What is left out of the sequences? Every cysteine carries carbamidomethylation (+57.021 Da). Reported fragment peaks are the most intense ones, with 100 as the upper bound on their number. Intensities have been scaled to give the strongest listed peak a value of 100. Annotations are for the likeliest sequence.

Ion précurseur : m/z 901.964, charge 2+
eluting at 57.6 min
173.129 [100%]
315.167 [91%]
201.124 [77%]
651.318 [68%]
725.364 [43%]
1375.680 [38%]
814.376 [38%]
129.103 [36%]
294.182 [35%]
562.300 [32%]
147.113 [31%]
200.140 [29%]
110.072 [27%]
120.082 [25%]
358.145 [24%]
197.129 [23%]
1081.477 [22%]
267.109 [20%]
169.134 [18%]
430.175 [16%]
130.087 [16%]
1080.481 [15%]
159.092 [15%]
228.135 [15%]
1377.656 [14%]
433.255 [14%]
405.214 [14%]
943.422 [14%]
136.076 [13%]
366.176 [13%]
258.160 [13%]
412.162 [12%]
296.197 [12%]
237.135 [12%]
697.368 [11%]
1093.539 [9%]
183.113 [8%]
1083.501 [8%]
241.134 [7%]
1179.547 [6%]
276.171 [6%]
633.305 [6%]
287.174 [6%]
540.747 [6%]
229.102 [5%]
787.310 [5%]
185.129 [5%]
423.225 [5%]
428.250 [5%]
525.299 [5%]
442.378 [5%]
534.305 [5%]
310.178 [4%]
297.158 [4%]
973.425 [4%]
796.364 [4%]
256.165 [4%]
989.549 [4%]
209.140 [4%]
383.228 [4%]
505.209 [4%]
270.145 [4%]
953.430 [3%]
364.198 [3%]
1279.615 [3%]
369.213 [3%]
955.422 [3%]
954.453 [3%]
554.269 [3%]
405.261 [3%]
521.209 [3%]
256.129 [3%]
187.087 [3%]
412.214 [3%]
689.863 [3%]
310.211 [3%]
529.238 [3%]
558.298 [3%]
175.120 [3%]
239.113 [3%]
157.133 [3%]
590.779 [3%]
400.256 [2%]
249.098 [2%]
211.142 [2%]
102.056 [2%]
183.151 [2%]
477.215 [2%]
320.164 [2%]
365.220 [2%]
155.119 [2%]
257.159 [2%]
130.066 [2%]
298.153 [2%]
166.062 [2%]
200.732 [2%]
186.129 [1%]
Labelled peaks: imm(E) 102.056, imm(H) 110.072, imm(F) 120.082, y1-H2O 129.103, y1-NH3 130.087, imm(Y) 136.076, y1 147.113, int. PV-CO 169.134, a2 173.129, b2-H2O 183.113, int. LP-CO 183.151, int. PV 197.129, int. LN-CO 200.140, b2 201.124, int. VH-CO 209.140, int. LP 211.142, int. LN 228.135, int. PM 229.102, int. VH 237.135, int. HE-CO 239.113, int. HE-H2O 249.098, int. HE 267.109, y2-H2O 276.171, a3 287.174, y2 294.182, int. PVV 296.197, b3-H2O 297.158, int. LPV 310.211, b3 315.167, int. PME 358.145, int. VHE 366.176, a4 400.256, y3-H2O 405.214, int. HEY-H2O 412.162, y3 423.225, b4 428.250, int. HEY 430.175, int. PVVH 433.255, int. PMEF 505.209, int. EYPM 521.209, b5 525.299, int. VHEY 529.238, y8++ 540.747, y4 554.269, int. PVVHE 562.300, y5-H2O 633.305, y5 651.318, int. PVVHEY 725.364, y6-H2O 796.364, y6 814.376, y7 943.422, b9 989.549, y8 1080.481, y9 1179.547, y11 1375.680
Peptide matches:
  SLNLPVVHEYPMEFK - 0.99
Modifications: none | Elemental formula: C84H127N19O23S | Calculated mass: 1801.9073 Da | Explained intensity: 84% | Bonds covered: 13 of 14 | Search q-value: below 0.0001 | Precursor neutral mass: 1801.913 Da

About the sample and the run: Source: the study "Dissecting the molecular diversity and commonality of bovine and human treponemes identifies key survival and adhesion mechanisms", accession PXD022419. Experimental condition: material: cell pellet. The digesting enzyme was trypsin. MS used: Q Exactive.